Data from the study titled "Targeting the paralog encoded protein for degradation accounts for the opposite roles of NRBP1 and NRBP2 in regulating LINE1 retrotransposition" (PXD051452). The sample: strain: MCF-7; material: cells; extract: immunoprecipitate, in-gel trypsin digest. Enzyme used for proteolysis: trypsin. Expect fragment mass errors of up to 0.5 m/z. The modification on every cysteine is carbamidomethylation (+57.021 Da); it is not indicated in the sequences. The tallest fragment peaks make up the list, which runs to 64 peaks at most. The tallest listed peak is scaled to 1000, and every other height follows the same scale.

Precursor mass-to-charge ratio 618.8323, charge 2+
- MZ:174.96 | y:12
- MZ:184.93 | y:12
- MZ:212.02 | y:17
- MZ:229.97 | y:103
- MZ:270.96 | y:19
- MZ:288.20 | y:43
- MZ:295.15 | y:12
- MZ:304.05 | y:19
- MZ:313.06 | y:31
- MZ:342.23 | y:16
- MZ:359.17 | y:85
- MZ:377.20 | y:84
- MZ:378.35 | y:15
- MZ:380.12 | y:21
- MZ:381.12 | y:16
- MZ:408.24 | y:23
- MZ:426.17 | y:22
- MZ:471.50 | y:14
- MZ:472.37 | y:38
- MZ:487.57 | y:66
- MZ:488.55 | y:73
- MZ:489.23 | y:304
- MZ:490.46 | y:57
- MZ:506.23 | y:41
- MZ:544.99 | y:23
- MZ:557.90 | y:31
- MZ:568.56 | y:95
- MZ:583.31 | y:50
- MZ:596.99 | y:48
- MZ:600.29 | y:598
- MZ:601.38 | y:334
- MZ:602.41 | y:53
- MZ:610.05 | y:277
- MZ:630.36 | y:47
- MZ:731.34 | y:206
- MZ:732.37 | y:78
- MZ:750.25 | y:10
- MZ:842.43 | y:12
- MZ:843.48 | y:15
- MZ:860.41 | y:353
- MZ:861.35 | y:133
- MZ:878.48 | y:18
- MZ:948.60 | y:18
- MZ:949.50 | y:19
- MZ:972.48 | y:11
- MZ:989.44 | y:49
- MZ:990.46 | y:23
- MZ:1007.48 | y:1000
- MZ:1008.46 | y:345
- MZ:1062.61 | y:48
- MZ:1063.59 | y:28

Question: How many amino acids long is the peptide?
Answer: 10 residues in total.

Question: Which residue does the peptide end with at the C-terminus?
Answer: Arginine, symbol R.

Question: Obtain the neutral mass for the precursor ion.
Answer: Subtract 1.00728 from the m/z and multiply the result by 2: 1235.650 Da.

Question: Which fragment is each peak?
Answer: 229.97 is b2, 288.20 is y2, 359.17 is y3 or b3-H2O, 377.20 is b3, 378.35 is b3 iso1, 489.23 is b4-NH3, 506.23 is b4, 568.56 is y9(2+), 610.05 is prec-H2O(2+), 630.36 is y5, 731.34 is y6, 842.43 is y7-H2O, 860.41 is y7, 989.44 is y8-H2O, 1007.48 is y8, 1008.46 is y8 iso1, 1062.61 is b9, 1063.59 is b9 iso1

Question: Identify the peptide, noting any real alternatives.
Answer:
1) TKFETE[Methyl]QALR (fairly high)

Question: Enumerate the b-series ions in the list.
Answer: b2, b3, b4 and b9.

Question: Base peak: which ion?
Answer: The ion y8 gives the peak at m/z 1007.48; it corresponds to the last 8 residues (FETEQALR), charge 1+.

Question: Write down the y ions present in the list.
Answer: y2, y5, y6, y7, y8 and y9.

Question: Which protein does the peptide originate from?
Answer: Keratin, type I cytoskeletal 17 (KRT17, Q04695), residues 171 to 180 (not unique: other genes encoding it, 1).